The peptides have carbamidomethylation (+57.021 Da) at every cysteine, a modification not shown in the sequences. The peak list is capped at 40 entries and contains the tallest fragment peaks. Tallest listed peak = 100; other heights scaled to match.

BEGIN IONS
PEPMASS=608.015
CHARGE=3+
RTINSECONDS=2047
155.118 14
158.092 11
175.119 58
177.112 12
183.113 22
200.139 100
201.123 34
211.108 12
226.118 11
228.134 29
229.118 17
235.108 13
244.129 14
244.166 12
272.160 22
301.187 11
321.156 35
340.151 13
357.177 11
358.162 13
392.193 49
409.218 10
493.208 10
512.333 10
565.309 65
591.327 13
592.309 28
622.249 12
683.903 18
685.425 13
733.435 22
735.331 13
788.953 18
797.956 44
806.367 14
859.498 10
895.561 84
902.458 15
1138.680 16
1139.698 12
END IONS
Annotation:
244.17	y2
301.19	y3
685.43	y7
895.56	y9
512.33	y10^2
1138.68	y11
683.90	y13^2
733.44	y14^2
797.96	y15^2
228.13	b2
357.18	b3
788.95	y15-H2O^2
211.11	b2-NH3
340.15	b3-NH3
200.14	a2
201.12	EV-CO internal
229.12	EV internal
244.13	DK internal
272.16	GLT internal
358.16	EVE internal
Ranked matches:
1. NIEVEVDKPLGLTLGPK, high, 99%
Chemical formula: C82H140N20O26
Calculated monoisotopic mass: 1821.0248 Da
Bond coverage: 9 of 16
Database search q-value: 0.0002
Order not fixed by the main ion series: N1-I2, E5-V6, P9-L10, G11-L14, P16-K17
Apparently also in the isolation window: KVPFISDDLALECEGK, charge 3, m/z 607.64; its peaks: y4 493.21, y5 622.25, y6 735.33, y7 806.37, b8 902.46

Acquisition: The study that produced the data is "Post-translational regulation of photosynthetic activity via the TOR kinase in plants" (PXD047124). The sample under study is from Nicotiana benthamiana. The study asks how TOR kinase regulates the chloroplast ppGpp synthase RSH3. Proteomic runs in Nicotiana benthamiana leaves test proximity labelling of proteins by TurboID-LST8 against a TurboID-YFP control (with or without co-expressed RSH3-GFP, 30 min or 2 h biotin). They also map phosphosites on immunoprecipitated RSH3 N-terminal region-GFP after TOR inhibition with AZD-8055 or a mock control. Sample details: material: leaf; treatment: biotin labelling; time: 2 h; extract: streptavidin enrichment of biotinylated proteins. Proteins were subjected to digestion with trypsin. Which instrument and fragmentation? Q Exactive and HCD.